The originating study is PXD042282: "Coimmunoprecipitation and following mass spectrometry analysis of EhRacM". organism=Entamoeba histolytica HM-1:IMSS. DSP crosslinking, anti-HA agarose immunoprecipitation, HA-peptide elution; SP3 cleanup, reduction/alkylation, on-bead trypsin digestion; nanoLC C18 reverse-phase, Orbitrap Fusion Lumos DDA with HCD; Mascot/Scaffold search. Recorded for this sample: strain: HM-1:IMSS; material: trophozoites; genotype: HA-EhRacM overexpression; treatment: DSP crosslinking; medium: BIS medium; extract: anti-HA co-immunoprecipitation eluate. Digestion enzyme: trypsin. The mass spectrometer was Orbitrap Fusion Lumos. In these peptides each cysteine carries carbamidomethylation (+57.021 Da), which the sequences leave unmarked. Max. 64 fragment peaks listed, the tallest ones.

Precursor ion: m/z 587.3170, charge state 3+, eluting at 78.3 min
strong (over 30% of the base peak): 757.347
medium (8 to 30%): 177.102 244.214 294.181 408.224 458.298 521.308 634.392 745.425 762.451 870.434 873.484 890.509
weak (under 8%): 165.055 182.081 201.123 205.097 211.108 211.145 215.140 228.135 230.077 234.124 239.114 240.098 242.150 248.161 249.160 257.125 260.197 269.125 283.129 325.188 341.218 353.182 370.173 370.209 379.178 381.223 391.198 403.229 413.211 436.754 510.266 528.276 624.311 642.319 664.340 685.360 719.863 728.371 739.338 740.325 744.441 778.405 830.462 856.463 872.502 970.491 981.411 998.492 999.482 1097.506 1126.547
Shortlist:
- ERIENDIQQLLNFK, 99%
Elemental formula: C77H126N22O25
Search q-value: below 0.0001
Protein: Actin, putative (EHI_008780, C4M0P2)
Measured neutral mass: 1758.929 Da
Peak assignments:
ion	m/z
int(LN)	228.135
int(ND)	230.077
int(IQ)	242.150
int(QQ)	257.125
b2-17	269.125
y2	294.181
int(LLN)	341.218
b6-18^2	370.173
int(IQQ)	370.209
b6^2	379.178
b3-18	381.223
y3-17	391.198
y3	408.224
b4-18	510.266
y4	521.308
b4	528.276
b5-18	624.311
y5	634.392
b5	642.319
b6-18	739.338
b6-17	740.325
y6-17	745.425
b6	757.347
y6	762.451
b7	870.434
y7-17	873.484
y7	890.509
a8	970.491
b8	998.492
b9	1126.547